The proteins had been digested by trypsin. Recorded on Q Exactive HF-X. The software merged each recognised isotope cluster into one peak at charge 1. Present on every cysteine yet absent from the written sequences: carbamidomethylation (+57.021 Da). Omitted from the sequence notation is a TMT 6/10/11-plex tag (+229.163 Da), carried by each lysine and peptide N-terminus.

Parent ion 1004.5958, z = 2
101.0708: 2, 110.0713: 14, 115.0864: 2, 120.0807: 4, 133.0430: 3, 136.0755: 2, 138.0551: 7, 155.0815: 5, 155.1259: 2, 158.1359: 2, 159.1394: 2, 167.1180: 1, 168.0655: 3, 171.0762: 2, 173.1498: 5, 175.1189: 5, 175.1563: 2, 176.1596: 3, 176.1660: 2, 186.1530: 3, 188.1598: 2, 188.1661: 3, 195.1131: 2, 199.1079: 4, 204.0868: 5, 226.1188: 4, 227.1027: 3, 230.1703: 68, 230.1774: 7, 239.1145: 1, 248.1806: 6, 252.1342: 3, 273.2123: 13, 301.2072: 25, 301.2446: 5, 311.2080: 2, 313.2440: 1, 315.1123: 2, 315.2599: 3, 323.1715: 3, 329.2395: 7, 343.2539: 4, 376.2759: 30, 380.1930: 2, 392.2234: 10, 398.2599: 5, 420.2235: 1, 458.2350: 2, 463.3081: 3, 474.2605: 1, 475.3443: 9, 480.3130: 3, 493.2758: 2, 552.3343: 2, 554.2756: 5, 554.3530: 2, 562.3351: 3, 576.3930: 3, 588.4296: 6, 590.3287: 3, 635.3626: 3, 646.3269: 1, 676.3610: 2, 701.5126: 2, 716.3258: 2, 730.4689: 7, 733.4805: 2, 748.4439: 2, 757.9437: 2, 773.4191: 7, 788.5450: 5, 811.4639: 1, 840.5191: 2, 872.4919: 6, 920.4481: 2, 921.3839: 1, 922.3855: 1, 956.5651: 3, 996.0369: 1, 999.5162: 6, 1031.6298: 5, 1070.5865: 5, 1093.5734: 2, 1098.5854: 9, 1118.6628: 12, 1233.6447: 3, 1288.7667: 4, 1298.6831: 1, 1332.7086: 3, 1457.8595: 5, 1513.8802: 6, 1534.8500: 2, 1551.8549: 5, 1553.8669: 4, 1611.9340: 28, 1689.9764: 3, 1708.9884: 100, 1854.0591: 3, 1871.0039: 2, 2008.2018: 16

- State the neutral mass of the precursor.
  2007.177 Da, i.e. (m/z − 1.00728) × 2.

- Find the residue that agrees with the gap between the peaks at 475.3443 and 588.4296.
  The peaks are 113.0853 apart, matching leucine or isoleucine (L/I) with residue mass 113.0841.

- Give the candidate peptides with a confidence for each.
  APPGPAGLSGGESLLVK
Certainty: confident

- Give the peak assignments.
  230.1703 [whole tag] | 376.2759 [y1] | 301.2072 [b1] | 273.2123 [a1] | 1118.6628 [y9] | 475.3443 [y2] | 588.4296 [y3] | 1513.8802 [y14] | 788.5450 [y5] | 398.2599 [b2] | 1031.6298 [y8] | 1288.7667 [y11] | 226.1188 [int(GPA)] | 1689.9764 [y16-H2O] | 252.1342 [int(PPG)] | 323.1715 [int(PGPA)] | 552.3343 [b4] | 380.1930 [int(PGPAG)] | 748.4439 [y14-H2O^2] | 701.5126 [y4] | 493.2758 [int(PGPAGL)] | 420.2235 [int(PPGPA)]

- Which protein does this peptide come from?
  Striatin-4 (STRN4, Q9NRL3), residues 222 to 238.

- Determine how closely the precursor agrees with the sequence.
  Calculated m/z: 1004.5958; error: 0.0 ppm.